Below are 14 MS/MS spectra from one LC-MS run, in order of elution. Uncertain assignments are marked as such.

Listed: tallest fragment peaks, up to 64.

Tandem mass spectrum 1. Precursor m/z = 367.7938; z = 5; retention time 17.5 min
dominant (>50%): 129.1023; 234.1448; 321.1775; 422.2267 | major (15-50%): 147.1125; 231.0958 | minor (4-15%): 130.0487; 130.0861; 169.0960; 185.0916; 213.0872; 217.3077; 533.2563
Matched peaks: 129.1023 (b2²⁺), 422.2267 (y4), 321.1775 (y3), 234.1448 (y2), 147.1125 (y1), 231.0958 (internal TE), 533.2563 (y5-H2O), 130.0861 (y1-NH3), 169.0960 (internal PA), 213.0872 (internal TE-H2O)
Putative IDs: {"KKEEAKPAATETETSSK": 0.90}
Explained intensity: 91%; Precursor neutral mass: 1833.933 Da; Order not fixed by the main ion series: E3-E13

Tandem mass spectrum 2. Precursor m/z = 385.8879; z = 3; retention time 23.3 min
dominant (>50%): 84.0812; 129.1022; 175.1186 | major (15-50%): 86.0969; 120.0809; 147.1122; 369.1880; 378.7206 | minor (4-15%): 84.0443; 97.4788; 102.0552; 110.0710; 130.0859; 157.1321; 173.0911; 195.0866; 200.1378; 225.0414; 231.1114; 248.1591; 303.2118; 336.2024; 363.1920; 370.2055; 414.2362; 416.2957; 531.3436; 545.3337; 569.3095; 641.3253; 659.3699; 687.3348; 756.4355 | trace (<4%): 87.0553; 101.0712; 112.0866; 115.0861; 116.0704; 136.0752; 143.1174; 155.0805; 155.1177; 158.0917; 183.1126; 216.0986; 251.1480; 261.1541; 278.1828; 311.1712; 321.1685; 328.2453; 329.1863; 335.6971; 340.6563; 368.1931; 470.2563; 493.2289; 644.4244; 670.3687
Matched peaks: 84.0812 (imm K-NH3), 175.1186 (y1), 86.0969 (imm L/I), 378.7206 (y6²⁺), 756.4355 (y6), 102.0552 (imm E), 84.0443 (imm E-H2O), 659.3699 (y5), 545.3337 (y4), 303.2118 (y2), 370.2055 (y6-NH3²⁺), 414.2362 (y7²⁺), 200.1378 (b2), 416.2957 (y3), 112.0866 (imm R-NH3), 329.1863 (b3), 470.2563 (y8-NH3²⁺), 183.1126 (b2-NH3), 311.1712 (b3-H2O), 158.0917 (y1-NH3), 87.0553 (imm N)
Putative IDs: {"AKEAPNELKR": 0.99}
Explained intensity: 48%; Precursor neutral mass: 1154.642 Da; Order not fixed by the main ion series: A1-K2

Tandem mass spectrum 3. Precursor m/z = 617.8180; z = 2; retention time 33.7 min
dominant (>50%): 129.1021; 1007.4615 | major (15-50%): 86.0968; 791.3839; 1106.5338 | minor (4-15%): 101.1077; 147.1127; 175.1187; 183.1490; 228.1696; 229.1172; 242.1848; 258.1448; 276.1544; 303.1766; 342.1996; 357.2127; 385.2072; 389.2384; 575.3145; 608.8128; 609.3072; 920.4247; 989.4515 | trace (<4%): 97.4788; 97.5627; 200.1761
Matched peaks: 1007.4615 (y9), 1106.5338 (y10), 791.3839 (y7), 86.0968 (imm L/I), 175.1187 (y1), 920.4247 (y8), 575.3145 (y5), 989.4515 (y9-H2O), 609.3072 (prec-NH3²⁺), 101.1077 (a1), 608.8128 (prec-H2O²⁺), 228.1696 (b2), 200.1761 (a2)
Putative IDs: {"KVSESEAISER": 0.99}
Explained intensity: 52%; Precursor neutral mass: 1233.621 Da; Order not fixed by the main ion series: S5-E6, A7-E10

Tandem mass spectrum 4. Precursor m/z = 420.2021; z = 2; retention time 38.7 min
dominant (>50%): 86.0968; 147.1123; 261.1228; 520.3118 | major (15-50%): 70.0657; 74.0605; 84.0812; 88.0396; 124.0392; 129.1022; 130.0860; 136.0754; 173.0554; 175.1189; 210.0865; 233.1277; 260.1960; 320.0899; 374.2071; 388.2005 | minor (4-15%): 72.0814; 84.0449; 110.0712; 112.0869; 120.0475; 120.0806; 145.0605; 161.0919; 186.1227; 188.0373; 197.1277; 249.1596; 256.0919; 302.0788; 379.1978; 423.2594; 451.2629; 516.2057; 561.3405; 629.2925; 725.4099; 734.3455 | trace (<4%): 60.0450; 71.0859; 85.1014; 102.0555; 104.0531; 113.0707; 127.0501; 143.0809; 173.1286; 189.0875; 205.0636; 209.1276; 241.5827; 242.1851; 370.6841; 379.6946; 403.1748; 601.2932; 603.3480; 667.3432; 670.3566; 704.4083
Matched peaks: 86.0968 (imm L/I), 520.3118 (y4), 261.1228 (internal PY), 147.1123 (y1), 88.0396 (a1), 129.1022 (y1-H2O), 84.0812 (imm K-NH3), 260.1960 (y2), 130.0860 (y1-NH3), 70.0657 (imm P), 136.0754 (imm Y), 233.1277 (internal PY-CO), 320.0899 (b3), 374.2071 (internal PYI), 173.0554 (b2), 388.2005 (prec-CH4SO²⁺), 145.0605 (a2), 302.0788 (b3-H2O), 423.2594 (y3), 256.0919 (b3-CH4SO), 629.2925 (b6-CH4SO), 516.2057 (b5-CH4SO), 242.1851 (y2-H2O), 205.0636 (internal GM(ox)), 104.0531 (imm M), 667.3432 (y5), 603.3480 (y5-CH4SO)
Putative IDs: {"DGM(ox)PYIK": 0.99}
Explained intensity: 74%; Precursor neutral mass: 838.390 Da; Order not fixed by the main ion series: D1-G2

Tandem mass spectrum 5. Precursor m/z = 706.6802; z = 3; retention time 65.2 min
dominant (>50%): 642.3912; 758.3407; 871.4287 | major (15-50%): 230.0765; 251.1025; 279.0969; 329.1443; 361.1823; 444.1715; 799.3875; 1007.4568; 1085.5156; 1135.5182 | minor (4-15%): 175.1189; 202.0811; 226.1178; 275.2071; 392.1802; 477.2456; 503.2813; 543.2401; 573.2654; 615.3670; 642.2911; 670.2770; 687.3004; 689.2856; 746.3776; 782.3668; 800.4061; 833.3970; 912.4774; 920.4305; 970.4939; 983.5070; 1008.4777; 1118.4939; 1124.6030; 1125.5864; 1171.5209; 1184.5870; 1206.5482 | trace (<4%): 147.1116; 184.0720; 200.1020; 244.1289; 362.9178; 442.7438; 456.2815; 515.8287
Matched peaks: 1007.4568 (y9), 799.3875 (b7), 1135.5182 (y10), 920.4305 (y8), 833.3970 (y7), 746.3776 (y6), 1118.4939 (y10-NH3), 1206.5482 (y11), 226.1178 (b2-H2O), 503.2813 (y4), 912.4774 (b8), 782.3668 (b7-NH3), 983.5070 (b9), 456.2815 (b4), 244.1289 (b2), 147.1116 (y1)
Putative IDs: {"DKVLDNNLAQSSSNENLEK": 0.99}
Explained intensity: 25%; Precursor neutral mass: 2117.019 Da; Order not fixed by the main ion series: D1-K2, V3-L4, D5-N7, N14-E15, N16-E18

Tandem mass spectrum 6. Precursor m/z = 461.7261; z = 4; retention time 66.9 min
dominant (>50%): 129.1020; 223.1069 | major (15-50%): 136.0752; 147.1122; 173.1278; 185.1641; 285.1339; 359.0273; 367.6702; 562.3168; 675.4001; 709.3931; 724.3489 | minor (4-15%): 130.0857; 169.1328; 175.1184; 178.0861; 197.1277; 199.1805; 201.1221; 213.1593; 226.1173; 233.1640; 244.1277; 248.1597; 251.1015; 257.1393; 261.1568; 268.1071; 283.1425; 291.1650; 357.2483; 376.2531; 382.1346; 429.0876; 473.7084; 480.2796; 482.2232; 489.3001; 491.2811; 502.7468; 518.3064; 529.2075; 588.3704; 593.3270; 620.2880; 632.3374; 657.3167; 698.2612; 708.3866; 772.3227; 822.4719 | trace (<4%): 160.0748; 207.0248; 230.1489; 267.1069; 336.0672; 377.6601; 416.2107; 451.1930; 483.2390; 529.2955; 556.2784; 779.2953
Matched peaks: 129.1020 (y1-H2O), 136.0752 (imm Y), 367.6702 (b6²⁺), 147.1122 (y1), 473.7084 (b8²⁺), 130.0857 (y1-NH3), 620.2880 (b5), 593.3270 (y5-CH4SO), 556.2784 (y4)
Putative IDs: {"HRDPNNPDQLTM(ox)YVK": 0.75}
Precursor neutral mass: 1842.875 Da

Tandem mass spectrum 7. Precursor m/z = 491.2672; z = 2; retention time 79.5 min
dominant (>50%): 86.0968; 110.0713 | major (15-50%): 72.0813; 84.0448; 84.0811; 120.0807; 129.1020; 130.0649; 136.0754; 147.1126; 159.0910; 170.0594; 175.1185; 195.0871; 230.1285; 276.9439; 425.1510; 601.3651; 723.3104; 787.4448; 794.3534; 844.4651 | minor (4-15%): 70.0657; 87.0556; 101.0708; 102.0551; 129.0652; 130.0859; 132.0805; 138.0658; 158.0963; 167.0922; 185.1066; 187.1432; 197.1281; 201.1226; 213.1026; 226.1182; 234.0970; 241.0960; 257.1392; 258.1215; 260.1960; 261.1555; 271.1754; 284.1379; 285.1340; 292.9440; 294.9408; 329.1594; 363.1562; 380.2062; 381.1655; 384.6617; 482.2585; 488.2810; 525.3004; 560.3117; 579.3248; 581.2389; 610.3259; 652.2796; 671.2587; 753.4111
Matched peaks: 110.0713 (imm H), 86.0968 (imm L/I), 844.4651 (y7), 159.0910 (imm W), 195.0871 (b2), 787.4448 (y6), 175.1185 (y1), 84.0448 (imm E-H2O), 601.3651 (y5), 381.1655 (b3), 488.2810 (y4), 167.0922 (a2), 482.2585 (prec-H2O²⁺), 102.0551 (imm E), 363.1562 (b3-H2O)
Putative IDs: {"HGWLLAER": 0.99}
Explained intensity: 44%; Precursor neutral mass: 980.520 Da; Order not fixed by the main ion series: L5-E7

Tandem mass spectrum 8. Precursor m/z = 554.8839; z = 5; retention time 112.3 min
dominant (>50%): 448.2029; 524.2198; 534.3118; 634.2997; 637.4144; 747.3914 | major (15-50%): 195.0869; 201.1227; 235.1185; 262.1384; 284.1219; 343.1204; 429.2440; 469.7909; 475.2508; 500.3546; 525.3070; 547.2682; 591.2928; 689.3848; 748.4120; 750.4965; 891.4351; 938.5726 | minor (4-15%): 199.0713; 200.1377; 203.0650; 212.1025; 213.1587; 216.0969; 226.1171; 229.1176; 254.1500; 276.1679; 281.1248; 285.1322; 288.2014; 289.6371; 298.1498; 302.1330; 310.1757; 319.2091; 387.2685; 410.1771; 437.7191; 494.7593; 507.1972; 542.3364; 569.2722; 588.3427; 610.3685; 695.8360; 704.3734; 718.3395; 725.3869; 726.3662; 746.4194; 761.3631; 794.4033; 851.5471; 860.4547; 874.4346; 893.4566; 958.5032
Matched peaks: 524.2198 (b5), 448.2029 (y4), 747.3914 (y7), 634.2997 (y6), 262.1384 (y2), 195.0869 (b2), 547.2682 (y5), 284.1219 (internal VDS-H2O), 302.1330 (internal VDS), 507.1972 (b5-NH3), 725.3869 (y13²⁺), 410.1771 (b4)
Putative IDs: {"GHTNNVDSVIFHPHQNLIISVGEDK": 0.90}
Explained intensity: 34%; Precursor neutral mass: 2769.383 Da; Order not fixed by the main ion series: G1-H2, T3-N4, V6-H12, P13-I18, G22-E23, D24-K25

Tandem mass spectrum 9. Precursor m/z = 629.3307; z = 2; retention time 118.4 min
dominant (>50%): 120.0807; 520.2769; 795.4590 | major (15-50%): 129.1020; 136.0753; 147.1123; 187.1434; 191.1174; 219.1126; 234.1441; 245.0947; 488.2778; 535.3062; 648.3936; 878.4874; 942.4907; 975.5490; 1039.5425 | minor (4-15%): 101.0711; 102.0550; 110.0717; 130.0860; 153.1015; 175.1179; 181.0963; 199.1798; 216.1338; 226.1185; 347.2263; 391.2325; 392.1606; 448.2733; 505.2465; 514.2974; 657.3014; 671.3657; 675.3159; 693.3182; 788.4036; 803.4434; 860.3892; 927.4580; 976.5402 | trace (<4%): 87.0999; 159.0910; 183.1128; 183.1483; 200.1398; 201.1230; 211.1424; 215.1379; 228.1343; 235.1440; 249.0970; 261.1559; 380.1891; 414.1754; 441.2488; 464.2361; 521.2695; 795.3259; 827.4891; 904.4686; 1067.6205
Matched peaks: 520.2769 (y9²⁺), 120.0807 (imm F), 795.4590 (y7), 129.1020 (y1-H2O), 191.1174 (a2), 245.0947 (internal PM(ox)), 234.1441 (y2), 488.2778 (y9-CH4SO²⁺), 942.4907 (y8), 975.5490 (y9-CH4SO), 147.1123 (y1), 187.1434 (internal TI-CO), 648.3936 (y6), 535.3062 (y5), 1039.5425 (y9), 219.1126 (b2), 392.1606 (internal PM(ox)F), 505.2465 (internal PM(ox)FL), 130.0860 (y1-NH3), 216.1338 (y2-H2O), 448.2733 (y4), 347.2263 (y3), 215.1379 (internal TI), 201.1230 (internal LS), 183.1128 (internal LS-H2O)
Putative IDs: {"FAPM(ox)FLSTISK": 0.99}
Explained intensity: 73%; Precursor neutral mass: 1256.647 Da; Order not fixed by the main ion series: F1-A2

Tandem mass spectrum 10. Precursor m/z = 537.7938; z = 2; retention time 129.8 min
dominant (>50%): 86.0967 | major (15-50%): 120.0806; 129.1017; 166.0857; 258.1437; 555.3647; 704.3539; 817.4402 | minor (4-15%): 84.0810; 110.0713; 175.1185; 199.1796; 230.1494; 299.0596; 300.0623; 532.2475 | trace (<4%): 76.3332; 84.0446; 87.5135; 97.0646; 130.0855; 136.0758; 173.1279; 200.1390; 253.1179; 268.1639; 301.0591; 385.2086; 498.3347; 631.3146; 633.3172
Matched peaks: 86.0967 (imm L/I), 704.3539 (y6), 817.4402 (y7), 258.1437 (b3), 555.3647 (y5), 175.1185 (y1), 230.1494 (a3), 498.3347 (y4), 268.1639 (internal GPI)
Putative IDs: {"SGIIC(mmts)GPILR": 0.99}
Explained intensity: 60%; Precursor neutral mass: 1073.573 Da; Order not fixed by the main ion series: S1-I3, P7-L9

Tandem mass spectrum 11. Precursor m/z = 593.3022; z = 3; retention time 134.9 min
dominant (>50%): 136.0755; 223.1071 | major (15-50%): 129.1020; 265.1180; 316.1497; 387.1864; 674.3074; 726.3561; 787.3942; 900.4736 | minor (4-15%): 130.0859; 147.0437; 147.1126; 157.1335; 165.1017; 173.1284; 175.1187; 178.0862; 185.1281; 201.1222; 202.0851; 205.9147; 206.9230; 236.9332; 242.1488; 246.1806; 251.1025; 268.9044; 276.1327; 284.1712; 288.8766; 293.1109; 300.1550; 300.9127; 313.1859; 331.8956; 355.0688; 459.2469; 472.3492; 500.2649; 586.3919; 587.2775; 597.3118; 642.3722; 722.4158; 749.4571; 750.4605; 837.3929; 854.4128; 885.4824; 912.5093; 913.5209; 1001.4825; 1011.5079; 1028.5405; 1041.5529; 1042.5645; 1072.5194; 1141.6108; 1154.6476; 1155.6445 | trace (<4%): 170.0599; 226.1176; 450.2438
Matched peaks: 136.0755 (imm Y), 223.1071 (a2), 129.1020 (y1-H2O), 674.3074 (y6), 787.3942 (y7), 316.1497 (internal SDL), 387.1864 (internal SDLA), 900.4736 (y8), 185.1281 (internal LA), 173.1284 (internal IS-CO), 284.1712 (y2), 1028.5405 (y9), 201.1222 (internal IS), 157.1335 (internal LA-CO), 251.1025 (b2), 147.1126 (y1), 1011.5079 (y9-NH3), 587.2775 (y5), 1141.6108 (y10), 130.0859 (y1-NH3), 300.1550 (internal DLA), 242.1488 (internal IQ), 313.1859 (internal AIQ)
Putative IDs: {"SYSDLAIQLISSTDHK": 0.99}
Explained intensity: 60%; Precursor neutral mass: 1776.885 Da; Order not fixed by the main ion series: S1-Y2, S3-A6, S12-D14
Likely also present: YESLKLEYYNLLVK (3+, m/z 592.33): 246.1806 (y2), 293.1109 (b2), 472.3492 (y4), 586.3919 (y5), 749.4571 (y6), 1041.5529 (y8), 1154.6476 (y9)

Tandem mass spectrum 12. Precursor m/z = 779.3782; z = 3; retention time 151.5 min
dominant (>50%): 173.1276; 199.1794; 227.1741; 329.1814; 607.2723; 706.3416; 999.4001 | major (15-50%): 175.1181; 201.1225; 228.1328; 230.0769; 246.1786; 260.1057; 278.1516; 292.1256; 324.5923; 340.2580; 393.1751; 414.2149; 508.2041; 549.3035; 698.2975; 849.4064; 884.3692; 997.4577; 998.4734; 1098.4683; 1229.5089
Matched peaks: 199.1794 (a2), 227.1741 (b2), 607.2723 (y5), 706.3416 (y6), 508.2041 (y4), 997.4577 (y8), 340.2580 (b3), 278.1516 (y2), 228.1328 (internal NI), 292.1256 (internal YQ), 393.1751 (y3), 230.0769 (internal ND)
Putative IDs: {"LILWNINNDNEYQVVDDMK": 0.90}
Explained intensity: 52%; Precursor neutral mass: 2335.113 Da; Order not fixed by the main ion series: W4-E11, Y12-Q13, M18-K19

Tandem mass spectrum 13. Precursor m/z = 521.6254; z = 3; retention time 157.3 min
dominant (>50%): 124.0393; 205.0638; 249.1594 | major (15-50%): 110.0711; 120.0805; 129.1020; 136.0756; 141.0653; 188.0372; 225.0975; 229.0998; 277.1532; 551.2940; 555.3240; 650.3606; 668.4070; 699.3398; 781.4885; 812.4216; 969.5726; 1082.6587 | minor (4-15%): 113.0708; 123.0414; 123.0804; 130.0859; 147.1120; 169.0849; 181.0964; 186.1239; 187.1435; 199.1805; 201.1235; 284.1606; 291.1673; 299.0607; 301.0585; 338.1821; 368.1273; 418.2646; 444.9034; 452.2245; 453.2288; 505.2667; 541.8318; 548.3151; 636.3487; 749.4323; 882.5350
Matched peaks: 205.0638 (b2), 136.0756 (imm Y), 969.5726 (y9), 555.3240 (y5), 668.4070 (y6), 1082.6587 (y10), 110.0711 (imm H), 141.0653 (b2-CH4SO), 129.1020 (y1-H2O), 781.4885 (y7), 882.5350 (y8), 418.2646 (y4), 147.1120 (y1), 368.1273 (b3), 130.0859 (y1-NH3), 541.8318 (y10²⁺), 201.1235 (y2-NH3), 338.1821 (internal LHS)
Putative IDs: {"GM(ox)YILSTILHSLAK": 0.99}
Explained intensity: 42%; Precursor neutral mass: 1561.854 Da; Order not fixed by the main ion series: G1-M2, S11-A13

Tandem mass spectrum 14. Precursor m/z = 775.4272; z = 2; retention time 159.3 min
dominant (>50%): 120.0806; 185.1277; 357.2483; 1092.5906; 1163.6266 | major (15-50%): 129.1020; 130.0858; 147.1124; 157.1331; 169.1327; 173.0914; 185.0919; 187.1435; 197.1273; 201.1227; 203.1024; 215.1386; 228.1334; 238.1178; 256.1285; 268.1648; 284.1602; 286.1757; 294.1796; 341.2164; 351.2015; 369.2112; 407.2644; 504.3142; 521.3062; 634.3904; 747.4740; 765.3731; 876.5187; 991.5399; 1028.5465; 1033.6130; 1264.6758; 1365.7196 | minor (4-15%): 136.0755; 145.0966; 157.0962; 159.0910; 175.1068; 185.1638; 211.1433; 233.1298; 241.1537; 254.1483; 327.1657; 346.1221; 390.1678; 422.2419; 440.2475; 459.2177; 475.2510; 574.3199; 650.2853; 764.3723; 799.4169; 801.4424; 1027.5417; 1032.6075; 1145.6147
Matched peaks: 1092.5906 (y9), 185.1277 (b2), 1163.6266 (y10), 120.0806 (imm F), 991.5399 (y8), 157.1331 (a2), 521.3062 (y4), 634.3904 (y5), 185.0919 (internal TT-H2O), 147.1124 (y1), 294.1796 (y2), 1264.6758 (y11), 286.1757 (b3), 369.2112 (b4-H2O), 130.0858 (y1-NH3), 876.5187 (y7), 1365.7196 (y12), 747.4740 (y6), 173.0914 (internal AT), 407.2644 (y3), 129.1020 (y1-H2O), 268.1648 (b3-H2O), 228.1334 (internal LN), 203.1024 (internal TT), 341.2164 (internal ILN), 175.1068 (internal TT-CO), 440.2475 (b5-H2O), 346.1221 (internal TDE), 1145.6147 (y10-H2O), 145.0966 (internal AT-CO)
Putative IDs: {"LATTATDEILNLFK": 0.99}
Explained intensity: 62%; Precursor neutral mass: 1548.840 Da; Order not fixed by the main ion series: L1-A2

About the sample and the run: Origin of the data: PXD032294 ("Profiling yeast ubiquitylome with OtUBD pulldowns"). Sample: Saccharomyces cerevisiae. Recorded for this sample: material: whole cell lysate, affinity pulldown eluate; medium: YPD; time: mid-exponential phase. The peptides result from digestion with trypsin. Mass spectrometer used: Q Exactive.